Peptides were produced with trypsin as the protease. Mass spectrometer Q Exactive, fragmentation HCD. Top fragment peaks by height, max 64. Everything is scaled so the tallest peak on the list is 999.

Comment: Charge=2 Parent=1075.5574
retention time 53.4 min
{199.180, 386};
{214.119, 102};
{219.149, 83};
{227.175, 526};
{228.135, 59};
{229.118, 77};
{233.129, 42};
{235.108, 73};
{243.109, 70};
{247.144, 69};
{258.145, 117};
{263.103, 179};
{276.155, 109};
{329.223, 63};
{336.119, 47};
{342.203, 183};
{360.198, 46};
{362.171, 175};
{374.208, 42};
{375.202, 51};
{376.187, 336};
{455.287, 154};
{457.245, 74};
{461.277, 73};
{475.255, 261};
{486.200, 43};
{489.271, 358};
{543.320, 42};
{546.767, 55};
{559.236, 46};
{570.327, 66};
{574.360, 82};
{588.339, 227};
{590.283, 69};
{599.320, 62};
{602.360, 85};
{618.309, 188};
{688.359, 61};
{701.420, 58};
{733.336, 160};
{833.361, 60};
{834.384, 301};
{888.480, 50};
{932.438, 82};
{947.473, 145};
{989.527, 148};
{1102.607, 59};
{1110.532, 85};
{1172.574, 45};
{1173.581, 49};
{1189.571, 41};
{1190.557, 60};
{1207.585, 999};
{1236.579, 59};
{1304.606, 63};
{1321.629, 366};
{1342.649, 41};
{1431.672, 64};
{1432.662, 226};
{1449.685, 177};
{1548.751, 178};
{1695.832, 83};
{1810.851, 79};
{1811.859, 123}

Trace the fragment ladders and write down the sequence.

Precursor: m/z 1075.5574; charge: 2+; neutral mass: 2149.100 Da.

Stepping through the y ions from the C-terminus, beginning from water plus a proton (19.018):
y2 276.155: +257.137 = possibly E + K, or R + T
y4 489.271: +213.116 = possibly G + R, or N + V
y5 618.309: +129.038 = E
y6 733.336: +115.027 = D
y7 834.384: +101.048 = T
y8 947.473: +113.089 = L/I
y9 1110.532: +163.059 = Y
y10 1207.585: +97.053 = P
y11 1321.629: +114.044 = N
y12 1449.685: +128.056 = Q
y13 1548.751: +99.066 = V
y14 1695.832: +147.081 = F
y15 1810.851: +115.019 = D
MH+ minus the last y ion: 339.26 = a gap (residues unknown)

For the b series, read from the N-terminus and start from a proton (1.007):
b2 227.175: +226.168 = tentatively L/I + L/I
b4 455.287: +228.112 = possibly D + L/I, or E + V, or M + P
b5 602.360: +147.073 = F
b6 701.420: +99.060 = V

Given the precursor mass, the b ion at 227.175 and the y ion at 1810.851 break bonds that are 113.09 apart: L/I

Sequence with mass gaps: [226.168 Da]LDFVQNPYLTDE[213.116 Da][257.137 Da]. L stands for leucine or isoleucine, which have the same mass.

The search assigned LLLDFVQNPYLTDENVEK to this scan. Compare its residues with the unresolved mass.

LL weighs 226.168, for the gap of 226.168.
NV weighs 213.111, for the gap of 213.116.
EK weighs 257.138, for the gap of 257.137.
Its calculated mass is 2149.094 Da, and the precursor gives 2149.100.

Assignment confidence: 0.99
Annotated peaks: 276.155 (y2), 489.271 (y4), 618.309 (y5), 733.336 (y6), 834.384 (y7), 947.473 (y8), 1110.532 (y9), 1207.585 (y10), 1321.629 (y11), 1449.685 (y12), 1548.751 (y13), 1695.832 (y14), 1810.851 (y15), 227.175 (b2), 455.287 (b4), 602.360 (b5), 701.420 (b6), 258.145 (y2-18), 546.767 (y9-18^2), 1189.571 (y10-18), 1190.557 (y10-17), 1304.606 (y11-17), 1431.672 (y12-18), 1432.662 (y12-17), 199.180 (a2), 574.360 (a5), 214.119 (internal NV), 219.149 (internal FV-28), 228.135 (internal VQ), 229.118 (internal LD), 235.108 (internal DF-28), 243.109 (internal QN), 247.144 (internal FV), 263.103 (internal DF), 342.203 (internal LLD), 362.171 (internal DFV), 374.208 (internal PYL), 375.202 (internal FVQ), 376.187 (internal LDF), 475.255 (internal LDFV), 590.283 (internal PYLTD), 1811.859 (y15 13C)